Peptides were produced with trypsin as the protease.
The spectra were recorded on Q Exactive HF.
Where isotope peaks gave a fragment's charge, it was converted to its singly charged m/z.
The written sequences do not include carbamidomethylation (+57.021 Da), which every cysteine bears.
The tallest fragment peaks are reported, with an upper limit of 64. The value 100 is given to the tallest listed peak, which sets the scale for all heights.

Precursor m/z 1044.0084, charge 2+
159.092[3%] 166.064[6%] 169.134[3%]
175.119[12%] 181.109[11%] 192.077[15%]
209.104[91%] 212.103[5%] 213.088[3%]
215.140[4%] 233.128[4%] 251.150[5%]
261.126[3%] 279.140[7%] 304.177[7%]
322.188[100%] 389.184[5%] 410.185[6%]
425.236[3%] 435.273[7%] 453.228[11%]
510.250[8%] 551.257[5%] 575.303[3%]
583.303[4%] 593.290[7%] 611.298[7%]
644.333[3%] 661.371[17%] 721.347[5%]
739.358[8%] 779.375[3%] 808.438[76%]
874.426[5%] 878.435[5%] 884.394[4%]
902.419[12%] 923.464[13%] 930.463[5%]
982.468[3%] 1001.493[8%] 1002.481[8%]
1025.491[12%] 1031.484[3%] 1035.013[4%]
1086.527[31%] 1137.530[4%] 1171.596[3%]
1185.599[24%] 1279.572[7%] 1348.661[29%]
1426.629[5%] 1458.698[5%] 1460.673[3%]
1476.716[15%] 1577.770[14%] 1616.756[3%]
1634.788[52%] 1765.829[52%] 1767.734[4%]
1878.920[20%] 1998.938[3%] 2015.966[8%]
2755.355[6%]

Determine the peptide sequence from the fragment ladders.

The precursor ion (m/z 1044.0084, charge 2+) has a neutral mass of 2086.002 Da.

y series (read from the C-terminus; start 19.018, water plus a proton):
y1 175.119: +156.101 = R
y3 435.273: +260.154 = possibly F + L/I
y5 661.371: +226.098 = possibly E + P
y6 808.438: +147.067 = F
y7 923.464: +115.026 = D
y8 1086.527: +163.063 = Y
y9 1185.599: +99.072 = V
y10 1348.661: +163.062 = Y
y11 1476.716: +128.055 = Q
y12 1577.770: +101.054 = T
y13 1634.788: +57.018 = G
y15 1878.920: +244.132 = possibly F + P, or L/I + M
y16 2015.966: +137.046 = H
Intact peptide (MH+) less the final y ion: 71.04 = A

Reading from the N-terminal end, the b series starts at a proton (1.007):
b2 209.104: +208.097 = possibly A + H
b3 322.188: +113.084 = L/I
b4 453.228: +131.040 = M
b5 510.250: +57.022 = G
b6 611.298: +101.048 = T
b7 739.358: +128.060 = Q
b8 902.419: +163.061 = Y
b9 1001.493: +99.074 = V
b11 1279.572: +278.079 = possibly D + Y, or M + M(+15.99)
b? 1765.829: +486.257 = a gap, left open
Beyond the last b ion, up to the whole peptide (MH+, less water): 303.17 = possibly F + R

Joining the ladders at b 1765.829 and y 435.273: 113.09 = L/I
Joining the ladders at b 1765.829 and y 175.119: 147.07 = F

These steps get as far as AHLMGTQYVYDF[226.098 Da]LFR, leaving the gaps open. I and L are not distinguished.

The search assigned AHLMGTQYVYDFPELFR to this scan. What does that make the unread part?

226.098 = PE (calculated 226.095)
The whole peptide comes to 2085.998 Da, against 2086.002 measured.

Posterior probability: 99%
Interpreted peaks:
- y1, 175.119
- y3, 435.273
- y5, 661.371
- y6, 808.438
- y7, 923.464
- y8, 1086.527
- y9, 1185.599
- y10, 1348.661
- y11, 1476.716
- y12, 1577.770
- y13, 1634.788
- y15, 1878.920
- y16, 2015.966
- b2, 209.104
- b3, 322.188
- b4, 453.228
- b5, 510.250
- b6, 611.298
- b7, 739.358
- b8, 902.419
- b9, 1001.493
- b11, 1279.572
- b15, 1765.829
- y11-18, 1458.698
- y16-17, 1998.938
- b3-18, 304.177
- b7-18, 721.347
- a2, 181.109
- a4, 425.236
- a6, 583.303
- a8, 874.426
- parent-18^2+, 1035.013
- internal-HL, 251.150